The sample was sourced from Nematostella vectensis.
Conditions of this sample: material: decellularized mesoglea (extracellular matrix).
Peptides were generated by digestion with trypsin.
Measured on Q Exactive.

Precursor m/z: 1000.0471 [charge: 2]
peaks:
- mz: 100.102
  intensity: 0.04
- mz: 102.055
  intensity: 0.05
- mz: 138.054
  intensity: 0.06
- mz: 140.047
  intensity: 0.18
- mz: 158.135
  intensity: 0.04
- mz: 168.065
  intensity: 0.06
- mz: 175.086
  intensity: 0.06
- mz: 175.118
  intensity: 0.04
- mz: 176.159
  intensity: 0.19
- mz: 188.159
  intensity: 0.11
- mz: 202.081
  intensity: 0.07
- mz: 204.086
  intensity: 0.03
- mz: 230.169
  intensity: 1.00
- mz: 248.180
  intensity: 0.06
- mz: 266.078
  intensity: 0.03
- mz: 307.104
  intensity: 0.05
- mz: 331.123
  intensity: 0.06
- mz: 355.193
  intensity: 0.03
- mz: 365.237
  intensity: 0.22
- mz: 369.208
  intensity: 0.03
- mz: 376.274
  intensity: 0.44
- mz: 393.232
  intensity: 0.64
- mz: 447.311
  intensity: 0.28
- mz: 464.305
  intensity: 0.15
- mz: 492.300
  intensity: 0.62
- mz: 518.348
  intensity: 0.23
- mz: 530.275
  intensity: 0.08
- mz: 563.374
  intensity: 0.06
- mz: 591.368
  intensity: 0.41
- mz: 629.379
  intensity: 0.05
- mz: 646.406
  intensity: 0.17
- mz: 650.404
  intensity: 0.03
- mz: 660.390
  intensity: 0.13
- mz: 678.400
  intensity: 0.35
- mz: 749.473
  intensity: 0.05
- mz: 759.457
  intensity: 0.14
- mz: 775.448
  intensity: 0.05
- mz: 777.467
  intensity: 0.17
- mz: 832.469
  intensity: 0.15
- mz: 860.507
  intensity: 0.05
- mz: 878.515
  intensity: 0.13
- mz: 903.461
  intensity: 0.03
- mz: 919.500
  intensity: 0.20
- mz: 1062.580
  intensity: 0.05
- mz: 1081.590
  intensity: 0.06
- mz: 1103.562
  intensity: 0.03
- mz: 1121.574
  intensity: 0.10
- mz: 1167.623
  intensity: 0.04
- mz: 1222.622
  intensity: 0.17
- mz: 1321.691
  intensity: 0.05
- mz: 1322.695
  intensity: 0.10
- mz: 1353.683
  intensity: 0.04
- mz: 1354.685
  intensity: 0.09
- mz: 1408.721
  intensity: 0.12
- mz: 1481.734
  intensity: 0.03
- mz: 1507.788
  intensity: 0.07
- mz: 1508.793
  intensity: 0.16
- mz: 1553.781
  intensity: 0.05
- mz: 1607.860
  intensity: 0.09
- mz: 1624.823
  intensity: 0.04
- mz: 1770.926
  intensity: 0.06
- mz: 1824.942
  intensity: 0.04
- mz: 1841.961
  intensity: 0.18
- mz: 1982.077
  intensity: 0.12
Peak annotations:
376.274 → y1 +K(tmt)
447.311 → y2 +A
518.348 → y3 +A
646.406 → y4 +Q
775.448 → y5 +E
832.469 → y6 +G
919.500 → y7 +S
1121.574 → y8 +W(ox)
1222.622 → y9 +T
1321.691 → y10 +V
1408.721 → y11 +S
1507.788 → y12 +V
393.232 → b1 +(tmt)-Y
492.300 → b2 +V
591.368 → b3 +V
678.400 → b4 +S
777.467 → b5 +V
878.515 → b6 +T
1167.623 → b8 +W(ox)S
1353.683 → b10 +GE
1481.734 → b11 +Q
629.379 → y4-17
1103.562 → y8-18
660.390 → b4-18
759.457 → b5-18
860.507 → b6-18
1062.580 → b7-18
365.237 → a1
464.305 → a2
563.374 → a3
650.404 → a4
749.473 → a5
102.055 → imm. E
230.169 → tag ion
Matches:
#1 (tmt)-YVVSVTW(ox)SGEQAAK(tmt) (confidence 0.90)
Mods: a TMT 6/10/11-plex tag on the N-terminus, oxidation on W7 and a TMT 6/10/11-plex tag on K14; Chemical formula: C85[13C]8H145N19[15N]2O27; Precursor error: -1.6 ppm; Matched intensity: 74%; Cleavages seen: 13 of 13; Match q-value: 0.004; From protein: Calponin-homology (CH) domain-containing protein (NEMVEDRAFT_v1g239614, A7RNL3); Organism: Nematostella vectensis; Observed mass: 1998.080 Da; Order not shown by the fragments: none